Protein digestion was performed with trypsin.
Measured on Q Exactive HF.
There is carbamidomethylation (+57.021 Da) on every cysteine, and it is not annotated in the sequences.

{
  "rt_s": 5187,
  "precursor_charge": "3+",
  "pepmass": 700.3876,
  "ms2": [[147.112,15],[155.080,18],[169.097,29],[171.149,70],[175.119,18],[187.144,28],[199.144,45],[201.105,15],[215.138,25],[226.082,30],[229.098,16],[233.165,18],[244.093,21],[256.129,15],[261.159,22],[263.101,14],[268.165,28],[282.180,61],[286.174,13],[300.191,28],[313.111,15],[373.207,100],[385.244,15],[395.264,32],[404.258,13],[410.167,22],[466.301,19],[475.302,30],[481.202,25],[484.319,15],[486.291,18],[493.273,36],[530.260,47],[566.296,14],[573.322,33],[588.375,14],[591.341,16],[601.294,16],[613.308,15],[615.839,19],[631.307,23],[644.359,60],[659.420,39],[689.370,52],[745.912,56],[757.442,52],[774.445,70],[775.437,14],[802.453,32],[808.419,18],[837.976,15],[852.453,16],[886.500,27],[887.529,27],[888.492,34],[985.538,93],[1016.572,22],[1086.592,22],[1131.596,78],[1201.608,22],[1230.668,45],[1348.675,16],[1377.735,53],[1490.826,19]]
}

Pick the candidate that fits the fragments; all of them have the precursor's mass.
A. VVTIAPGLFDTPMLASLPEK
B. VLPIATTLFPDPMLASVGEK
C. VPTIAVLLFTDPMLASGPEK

The answer is A. Matched b and y ion counts: 15 for A, 1 for B and 2 for C.

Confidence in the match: firm
Labelled peaks: 147.112 is y1, 155.080 is internal-PG, 169.097 is internal-AP, 171.149 is a2, 187.144 is internal-TI-CO, 199.144 is b2, 201.105 is internal-PM-CO, 215.138 is internal-TI, 229.098 is internal-PM, 233.165 is internal-LF-CO, 261.159 is internal-LF, 263.101 is internal-FD, 268.165 is internal-PGL, 282.180 is b3-H2O, 286.174 is internal-TIA, 300.191 is b3, 373.207 is y3, 385.244 is internal-VTIA, 395.264 is b4-H2O, 466.301 is b5-H2O, 486.291 is y4, 493.273 is y9 2+, 530.260 is internal-PGLFD, 573.322 is y5, 631.307 is internal-PGLFDT, 644.359 is y6, 757.442 is y7, 808.419 is y15 2+, 888.492 is y8, 985.538 is y9, 1086.592 is y10, 1201.608 is y11, 1348.675 is y12
Likely also present: ENSPAIIFVDEIDAIATKR (3+), giving 175.119 is y1, 244.093 is b2, 404.258 is y3, 659.420 is y6, 774.445 is y7, 887.529 is y8, 1016.572 is y9, 1131.596 is y10, 1230.668 is y11, 1377.735 is y12, 1490.826 is y13